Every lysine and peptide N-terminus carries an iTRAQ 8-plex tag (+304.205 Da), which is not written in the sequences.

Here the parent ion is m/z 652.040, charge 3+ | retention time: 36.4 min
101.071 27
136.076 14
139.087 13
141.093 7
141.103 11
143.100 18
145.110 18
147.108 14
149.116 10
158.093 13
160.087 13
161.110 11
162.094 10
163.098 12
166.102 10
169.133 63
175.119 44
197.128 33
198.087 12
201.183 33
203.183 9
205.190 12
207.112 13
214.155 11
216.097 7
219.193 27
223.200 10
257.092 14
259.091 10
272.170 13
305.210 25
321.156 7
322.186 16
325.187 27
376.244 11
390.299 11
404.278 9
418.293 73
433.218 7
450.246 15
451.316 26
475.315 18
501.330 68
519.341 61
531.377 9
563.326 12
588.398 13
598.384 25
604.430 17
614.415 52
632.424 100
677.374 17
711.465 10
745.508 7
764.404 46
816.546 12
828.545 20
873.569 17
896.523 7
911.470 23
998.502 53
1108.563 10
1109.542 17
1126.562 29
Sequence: ITIPVQSFSNLQFR
ID confidence: secure
PTMs: only the fixed ones | Chemical formula: C83[13C]7H144N23[15N]O24 | Intensity explained: 66% | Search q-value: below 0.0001 | Observed mass: 1953.098 Da | Order not fixed by the main ion series: P4-V5
Peak identities:
101.07  imm. Q
158.09  y1-NH3
169.13  PV-CO internal
175.12  y1
197.13  PV internal
198.09  QS-H2O internal
216.10  QS internal
305.21  intact tag
322.19  y2
325.19  PVQ internal
390.30  a1
418.29  b1
433.22  y3-NH3
450.25  y3
501.33  b2-H2O
519.34  b2
563.33  y4
604.43  a3
614.42  b3-H2O
632.42  b3
677.37  y5
711.47  b4-H2O
764.40  y6
828.55  b5
911.47  y7
998.50  y8
1108.56  y9-H2O
1109.54  y9-NH3
1126.56  y9

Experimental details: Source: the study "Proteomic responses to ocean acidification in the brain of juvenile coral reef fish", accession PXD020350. Species of origin: Acanthochromis polyacanthus. Sample details: material: whole brain; time: juvenile, 5 weeks old; extract: protein, tryptic peptides, SCX fractionated; mixed channels: control and elevated CO2 (short-term, long-term, inter-generational) for sensitive and tolerant parental phenotypes. Proteolysis: trypsin. Data were collected on Q Exactive HF.